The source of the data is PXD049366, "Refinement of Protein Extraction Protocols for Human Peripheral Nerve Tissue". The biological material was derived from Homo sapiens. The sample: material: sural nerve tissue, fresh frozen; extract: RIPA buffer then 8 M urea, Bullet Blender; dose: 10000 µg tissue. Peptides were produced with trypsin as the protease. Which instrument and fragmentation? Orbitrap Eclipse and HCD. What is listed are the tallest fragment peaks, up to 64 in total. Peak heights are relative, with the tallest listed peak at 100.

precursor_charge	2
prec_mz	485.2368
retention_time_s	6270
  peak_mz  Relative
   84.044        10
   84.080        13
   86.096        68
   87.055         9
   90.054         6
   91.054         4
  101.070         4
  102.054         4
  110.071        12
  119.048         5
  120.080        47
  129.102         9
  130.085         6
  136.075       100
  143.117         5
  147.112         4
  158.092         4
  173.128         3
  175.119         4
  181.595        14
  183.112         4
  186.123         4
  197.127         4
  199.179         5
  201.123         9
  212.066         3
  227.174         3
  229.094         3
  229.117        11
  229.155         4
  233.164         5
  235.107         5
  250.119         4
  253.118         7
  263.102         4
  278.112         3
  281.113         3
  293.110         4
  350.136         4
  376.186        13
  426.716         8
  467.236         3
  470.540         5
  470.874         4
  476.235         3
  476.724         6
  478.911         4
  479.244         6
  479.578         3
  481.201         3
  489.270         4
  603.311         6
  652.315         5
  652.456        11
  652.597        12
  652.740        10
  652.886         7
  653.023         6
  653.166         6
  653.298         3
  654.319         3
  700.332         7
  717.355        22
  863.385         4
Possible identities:
1) IDFLNNYA: 99%
Backbone bonds with an ion: 6 of 7
Protein match: Apolipoprotein B-100 (APOB, P04114)
Position in protein: 3068-3075
Observed mass: 968.459 Da
Specificity: one end was not made by the enzyme
Peak labels: 86.10 L/I immonium | 87.06 N immonium | 90.05 y1 | 120.08 F immonium | 136.08 Y immonium | 201.12 a2 | 229.09 int NN | 229.12 b2 | 235.11 y2-H2O | 250.12 int NY-CO | 253.12 y2 | 263.10 int DF | 278.11 int NY | 350.14 y3-NH3 | 376.19 b3 | 476.24 precursor-H2O^2 | 476.72 precursor-NH3^2 | 481.20 y4 | 489.27 b4 | 603.31 b5 | 700.33 b6-NH3 | 717.36 b6 | 863.39 b7-NH3